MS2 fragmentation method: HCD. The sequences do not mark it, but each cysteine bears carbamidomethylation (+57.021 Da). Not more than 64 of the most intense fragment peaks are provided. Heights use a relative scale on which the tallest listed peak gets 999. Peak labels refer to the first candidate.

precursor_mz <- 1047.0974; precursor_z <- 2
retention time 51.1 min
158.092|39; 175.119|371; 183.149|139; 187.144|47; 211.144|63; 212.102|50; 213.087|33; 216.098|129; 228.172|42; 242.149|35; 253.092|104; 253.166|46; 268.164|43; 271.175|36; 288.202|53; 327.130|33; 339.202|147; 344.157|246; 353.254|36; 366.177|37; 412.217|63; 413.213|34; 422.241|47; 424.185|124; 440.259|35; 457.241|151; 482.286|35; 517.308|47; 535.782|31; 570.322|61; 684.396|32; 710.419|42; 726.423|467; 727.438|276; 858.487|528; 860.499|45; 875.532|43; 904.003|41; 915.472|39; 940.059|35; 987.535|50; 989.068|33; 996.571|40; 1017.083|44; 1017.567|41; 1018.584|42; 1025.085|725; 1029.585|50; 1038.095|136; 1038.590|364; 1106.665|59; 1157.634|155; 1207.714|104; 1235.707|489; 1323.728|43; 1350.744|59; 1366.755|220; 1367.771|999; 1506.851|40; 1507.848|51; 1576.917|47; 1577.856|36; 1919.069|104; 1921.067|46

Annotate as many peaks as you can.
175.119 y1 +R, 288.202 y2 +L, 517.308 y4 +QT, 727.438 y6 +PL, 858.487 y7 +M, 987.535 y8 +E, 1157.634 y10 +GI, 1367.771 y12 +PL, 684.396 y12++, 875.532 y15++ +LLR, 996.571 y17++ +NQ, 216.098 b2 +TN, 344.157 b3 +Q, 457.241 b4 +L, 570.322 b5 +L, 726.423 b6 +R, 1106.665 b10, 1235.707 b11 +E, 1366.755 b12 +M, 1919.069 b17, 158.092 y1-NH3, 271.175 y2-NH3, 710.419 y6-NH3, 1350.744 y12-NH3, 1506.851 y13-NH3, 327.130 b3-NH3, 1207.714 a11, 1038.095 prec-H2O++, 1038.590 prec-NH3++, 183.149 int(PL-CO), 211.144 int(PL), 242.149 int(QL), 268.164 int(PLG), 339.202 int(PLQ), 1507.848 y13-NH3 isotope

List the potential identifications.
TNQLLRPLGIEMPLQTLR - near certain, 99%

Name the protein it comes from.
Peroxisomal sarcosine oxidase (PIPOX, Q9P0Z9), residues 206 to 223.

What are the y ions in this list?
y1, y2, y4, y6, y7, y8, y10, y12, y15 and y17.

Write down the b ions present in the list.
b2, b3, b4, b5, b6, b10, b11, b12 and b17.

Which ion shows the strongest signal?
The peak at m/z 1367.771 comes from y12, that is, the last 12 residues (PLGIEMPLQTLR), charge 1+.